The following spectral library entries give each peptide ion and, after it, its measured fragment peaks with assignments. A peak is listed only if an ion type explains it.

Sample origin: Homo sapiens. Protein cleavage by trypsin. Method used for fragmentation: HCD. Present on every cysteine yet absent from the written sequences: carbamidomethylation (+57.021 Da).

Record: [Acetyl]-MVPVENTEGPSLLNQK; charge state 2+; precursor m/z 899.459
129.103(19) [y1-H2O]
147.113(11) [y1]
169.134(49) [int VP-CO]
197.129(44) [int VP]
201.125(6) [int SL]
258.146(8) [y2-NH3]
273.129(9) [b2]
275.173(7) [y2]
326.173(56) [int PVE]
370.177(8) [b3]
372.189(9) [y3-NH3]
389.216(44) [y3]
440.214(17) [int PVEN]
502.299(27) [y4]
754.393(22) [y14-H2O^2]
754.886(49) [y14-NH3^2]
763.399(100) [y14^2]
799.474(32) [y7]
812.935(19) [y15^2]
856.491(79) [y8]
890.451(7) [parent-H2O^2]
985.529(28) [y9]
1086.569(20) [y10]
1200.623(38) [y11]
1329.652(51) [y12]
1428.709(6) [y13]
1525.781(29) [y14]
Confidence: confident

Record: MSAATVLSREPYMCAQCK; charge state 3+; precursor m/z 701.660
101.072(20) [Q immonium]
102.056(7) [E immonium]
104.053(48) [M immonium]
129.102(100) [y1-H2O]
133.043(12) [C(cam) immonium]
136.076(23) [Y immonium]
147.113(16) [y1]
191.085(29) [a2]
201.069(7) [b2-H2O]
219.079(20) [b2]
272.107(34) [b3-H2O]
290.117(22) [b3]
307.144(19) [y2]
666.269(7) [y5]
695.650(12) [parent-H2O^3]
715.312(19) [y11^2]
761.380(6) [b8]
771.847(29) [y12^2]
821.383(32) [y13^2]
871.907(31) [y14^2]
907.423(38) [y15^2]
942.941(46) [y16^2]
986.458(32) [y17^2]
Confidence: fairly confident

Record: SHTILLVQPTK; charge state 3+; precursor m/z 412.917
110.072(4) [H immonium]
129.103(23) [y1-H2O]
130.086(14) [y1-NH3]
147.113(29) [y1]
171.114(4) [int PT-CO]
199.109(10) [int PT]
225.099(29) [b2]
228.135(20) [y4-H2O^2]
230.150(3) [y2-H2O]
248.161(22) [y2]
286.674(3) [y5^2]
308.138(22) [b3-H2O]
326.147(30) [b3]
327.169(4) [int QPT]
327.204(11) [y3-H2O]
345.215(100) [y3]
421.222(33) [b4-H2O]
439.232(46) [b4]
455.262(27) [y4-H2O]
456.247(59) [y4-NH3]
473.275(13) [y4]
524.322(12) [a5]
534.306(27) [b5-H2O]
537.305(5) [b10-NH3^2]
552.317(70) [b5]
572.345(37) [y5]
647.393(22) [b6-H2O]
665.402(35) [b6]
685.430(14) [y6]
Confidence: confident